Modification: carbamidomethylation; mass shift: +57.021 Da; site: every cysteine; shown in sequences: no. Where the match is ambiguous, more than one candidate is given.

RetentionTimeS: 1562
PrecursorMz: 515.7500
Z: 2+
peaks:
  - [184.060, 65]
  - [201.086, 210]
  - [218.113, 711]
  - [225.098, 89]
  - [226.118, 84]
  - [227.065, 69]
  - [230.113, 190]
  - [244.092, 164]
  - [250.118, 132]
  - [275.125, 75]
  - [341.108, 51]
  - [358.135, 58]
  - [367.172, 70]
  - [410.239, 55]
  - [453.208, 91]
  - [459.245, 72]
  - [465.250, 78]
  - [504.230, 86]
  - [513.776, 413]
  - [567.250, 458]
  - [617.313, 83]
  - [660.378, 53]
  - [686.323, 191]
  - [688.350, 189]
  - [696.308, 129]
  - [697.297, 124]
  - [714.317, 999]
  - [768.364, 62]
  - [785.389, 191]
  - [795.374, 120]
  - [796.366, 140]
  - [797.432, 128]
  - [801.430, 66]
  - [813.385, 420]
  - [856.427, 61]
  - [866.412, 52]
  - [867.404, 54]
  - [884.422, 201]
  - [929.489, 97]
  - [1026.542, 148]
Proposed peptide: HSLDNFVAQ
Assignment confidence: 99%
PTMs: none
Precursor mass error: -2.4 ppm
Matched intensity: 64%
Cleavages seen: 6 of 8
Residues whose order the peaks leave open: H1-S2, L3-D4
Fragment assignments: b6 714.317, y2 218.113, b5 567.250, b7 813.385, y2-NH3 201.086, b8 884.422, a6 686.323, a7 785.389, b7-NH3 796.366, b6-H2O 696.308, b6-NH3 697.297, b7-H2O 795.374, b4 453.208, b2 225.098, b5-H2O 2+ 275.125, a8 856.427, b8-NH3 867.404, b8-H2O 866.412

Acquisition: Source species: Saccharomyces cerevisiae. Conditions of this sample: strain: BY4741; material: isolated vacuoles; genotype: vps35 deletion; time: stationary phase. The proteins underwent trypsin digestion. Peptides were fragmented with HCD and the spectra were recorded on Orbitrap Eclipse.